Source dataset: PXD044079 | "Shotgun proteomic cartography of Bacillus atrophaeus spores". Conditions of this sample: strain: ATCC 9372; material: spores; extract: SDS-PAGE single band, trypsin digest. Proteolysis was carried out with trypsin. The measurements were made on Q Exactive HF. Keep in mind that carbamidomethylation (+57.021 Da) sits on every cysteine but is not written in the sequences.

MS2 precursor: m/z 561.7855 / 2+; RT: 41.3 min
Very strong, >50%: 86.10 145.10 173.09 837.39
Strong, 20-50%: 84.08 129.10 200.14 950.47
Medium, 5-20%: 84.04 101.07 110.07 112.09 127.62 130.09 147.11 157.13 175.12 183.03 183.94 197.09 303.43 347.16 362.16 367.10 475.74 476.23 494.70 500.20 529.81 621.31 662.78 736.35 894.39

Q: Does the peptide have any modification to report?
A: No modifications to list.

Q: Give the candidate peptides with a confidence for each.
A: TAITDCWKK
ID confidence: 0.99

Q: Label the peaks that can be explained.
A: [(86.10, "imm(L/I)"), (145.10, "a2"), (837.39, "y6"), (173.09, "b2"), (129.10, "y1-H2O"), (84.08, "imm(K-NH3)"), (950.47, "y7"), (736.35, "y5"), (621.31, "y4"), (475.74, "y7++"), (147.11, "y1"), (130.09, "y1-NH3")]

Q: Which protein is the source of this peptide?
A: Metal-dependent hydrolase (BATR1942_12510, A0ABN3ZBS9), residues 208 to 216.

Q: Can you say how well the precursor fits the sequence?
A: Error +2.2 ppm vs. calculated m/z 561.7842.

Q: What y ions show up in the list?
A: y1, y4, y5, y6 and y7.

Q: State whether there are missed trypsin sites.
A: n = 1; after K8.